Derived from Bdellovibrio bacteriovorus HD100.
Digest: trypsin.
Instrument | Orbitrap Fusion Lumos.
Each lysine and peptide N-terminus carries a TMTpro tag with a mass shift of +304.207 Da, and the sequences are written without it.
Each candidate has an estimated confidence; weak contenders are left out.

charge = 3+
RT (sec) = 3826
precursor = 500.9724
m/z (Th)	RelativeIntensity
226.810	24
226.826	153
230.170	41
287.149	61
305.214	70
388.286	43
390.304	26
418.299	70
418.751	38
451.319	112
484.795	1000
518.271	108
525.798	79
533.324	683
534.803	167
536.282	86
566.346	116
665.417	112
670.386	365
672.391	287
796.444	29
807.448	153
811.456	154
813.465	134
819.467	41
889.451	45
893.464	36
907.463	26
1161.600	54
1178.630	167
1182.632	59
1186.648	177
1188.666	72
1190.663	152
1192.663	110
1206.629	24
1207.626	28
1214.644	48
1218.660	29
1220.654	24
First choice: LDFRVDK
Estimated probability: 95%
Other possibilities: none
Modified residues: only the fixed ones
Theoretical neutral mass: 1499.8957 Da
Error: -0.2 ppm
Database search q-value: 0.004
Protein match: Large ribosomal subunit protein uL1 (rplA, Q6MJ04)
Location: 159-165
Organism: Bdellovibrio bacteriovorus
Stretches of unproven order: F3-R4
Fragment ions: 451.319 = y1 | 566.346 = y2 | 665.417 = y3 | 484.795 = y5^2 | 418.299 = b1 | 533.324 = b2 | 418.751 = b4^2 | 525.798 = b6^2 | 819.467 = b4-NH3 | 390.304 = a1 | 518.271 = int. DFRV | 305.214 = whole tag